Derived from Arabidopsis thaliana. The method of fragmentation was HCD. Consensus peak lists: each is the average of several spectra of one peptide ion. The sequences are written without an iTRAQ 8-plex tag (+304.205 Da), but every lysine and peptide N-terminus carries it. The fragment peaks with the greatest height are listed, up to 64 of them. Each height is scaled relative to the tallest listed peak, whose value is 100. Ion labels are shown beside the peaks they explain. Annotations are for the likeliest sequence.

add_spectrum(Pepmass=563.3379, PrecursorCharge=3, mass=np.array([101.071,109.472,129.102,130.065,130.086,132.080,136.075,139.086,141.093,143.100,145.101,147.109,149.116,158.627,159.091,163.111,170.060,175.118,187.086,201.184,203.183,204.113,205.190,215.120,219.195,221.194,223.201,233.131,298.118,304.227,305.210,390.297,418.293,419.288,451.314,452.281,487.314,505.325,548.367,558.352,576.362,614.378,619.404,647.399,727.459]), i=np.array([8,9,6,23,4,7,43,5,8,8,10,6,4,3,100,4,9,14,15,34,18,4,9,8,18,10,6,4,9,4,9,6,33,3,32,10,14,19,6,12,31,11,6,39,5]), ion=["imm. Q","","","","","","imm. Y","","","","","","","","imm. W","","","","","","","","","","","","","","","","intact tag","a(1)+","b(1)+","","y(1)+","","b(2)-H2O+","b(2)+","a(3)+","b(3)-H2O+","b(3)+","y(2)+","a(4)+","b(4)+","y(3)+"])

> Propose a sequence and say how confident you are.
LSAAWQLYK
Confidence: secure

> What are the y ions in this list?
y1, y2 and y3.

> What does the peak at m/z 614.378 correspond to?
m/z 614.378, ion y(2)+, the last 2 residues (YK), charge 1+.

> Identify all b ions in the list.
b1, b2, b3 and b4.